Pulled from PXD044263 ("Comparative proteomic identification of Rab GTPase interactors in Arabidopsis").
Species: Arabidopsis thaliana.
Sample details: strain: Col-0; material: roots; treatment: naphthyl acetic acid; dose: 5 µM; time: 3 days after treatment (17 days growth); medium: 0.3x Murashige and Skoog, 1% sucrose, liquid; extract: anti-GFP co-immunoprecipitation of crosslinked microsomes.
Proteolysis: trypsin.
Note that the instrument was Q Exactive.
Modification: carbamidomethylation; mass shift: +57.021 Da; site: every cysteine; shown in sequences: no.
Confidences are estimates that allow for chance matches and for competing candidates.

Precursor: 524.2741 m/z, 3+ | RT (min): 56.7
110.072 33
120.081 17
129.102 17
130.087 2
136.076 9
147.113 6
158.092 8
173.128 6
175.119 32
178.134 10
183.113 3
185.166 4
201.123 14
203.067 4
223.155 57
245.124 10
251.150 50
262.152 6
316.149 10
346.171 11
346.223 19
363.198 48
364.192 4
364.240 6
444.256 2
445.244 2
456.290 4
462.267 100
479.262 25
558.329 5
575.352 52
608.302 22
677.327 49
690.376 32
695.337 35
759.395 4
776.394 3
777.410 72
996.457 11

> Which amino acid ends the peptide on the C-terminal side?
Arginine, i.e. R.

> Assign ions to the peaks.
110.072 (imm H); 158.092 (y1-NH3); 173.128 (int VT-CO); 175.119 (y1); 183.113 (int VT-H2O); 201.123 (int VT); 203.067 (int SD); 223.155 (a2); 245.124 (y2-NH3); 251.150 (b2); 262.152 (y2); 316.149 (int ESV); 346.171 (y3-NH3); 346.223 (b3-H2O); 363.198 (y3); 444.256 (y4-H2O); 445.244 (y4-NH3); 462.267 (y4); 479.262 (b4); 558.329 (y5-NH3); 575.352 (y5); 608.302 (b5); 677.327 (b6-H2O); 690.376 (y6); 695.337 (b6); 759.395 (y7-H2O); 776.394 (b7-H2O); 777.410 (y7); 996.457 (b9)

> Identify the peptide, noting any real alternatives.
#1 HILDESVSDIVTSR (85%)
#2 HLLDESVSDIVTSR (10%)
I/L variants: identical fragment masses.

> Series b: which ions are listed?
b2, b4, b5, b6 and b9.